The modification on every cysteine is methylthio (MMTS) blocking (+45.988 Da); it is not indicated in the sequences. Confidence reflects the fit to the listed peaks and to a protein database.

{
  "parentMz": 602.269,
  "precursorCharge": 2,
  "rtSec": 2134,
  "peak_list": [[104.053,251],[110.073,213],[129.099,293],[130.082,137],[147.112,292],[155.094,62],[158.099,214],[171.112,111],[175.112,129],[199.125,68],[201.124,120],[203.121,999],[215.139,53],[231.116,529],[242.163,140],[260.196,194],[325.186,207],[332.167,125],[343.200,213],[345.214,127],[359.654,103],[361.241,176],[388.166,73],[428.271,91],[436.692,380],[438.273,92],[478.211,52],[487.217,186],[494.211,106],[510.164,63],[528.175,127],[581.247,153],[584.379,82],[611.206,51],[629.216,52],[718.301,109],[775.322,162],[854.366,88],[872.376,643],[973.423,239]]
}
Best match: MVTPGHSCPTK (confidence 99%)
Mods: only the fixed ones | Chemical formula: C49H82N14O15S3 | Explained intensity: 66% | Bond coverage: 8 of 10 | Precursor neutral mass: 1202.523 Da | Specificity: one end was not made by the enzyme | Stretches of unproven order: M1-V2, P9-T10
What each peak is: imm M at 104.053, imm H at 110.073, y1 at 147.112, int(VT) at 201.124, a2 at 203.121, b2 at 231.116, b3 at 332.167, y3 at 345.214, y6²⁺ at 359.654, y7²⁺ at 388.166, y8²⁺ at 436.692, y9-H2O²⁺ at 478.211, y9²⁺ at 487.217, y4 at 494.211, y5 at 581.247, y6 at 718.301, y7 at 775.322, y8-H2O at 854.366, y8 at 872.376, y9 at 973.423

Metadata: Origin (species): Gallus gallus. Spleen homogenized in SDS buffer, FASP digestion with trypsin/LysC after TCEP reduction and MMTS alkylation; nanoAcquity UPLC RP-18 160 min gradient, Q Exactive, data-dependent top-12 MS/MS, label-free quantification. Experimental condition: strain: specific-pathogen-free White Leghorn; material: spleen; time: 4 days post-infection. Protein digestion was performed with trypsin. Instrument: Q Exactive.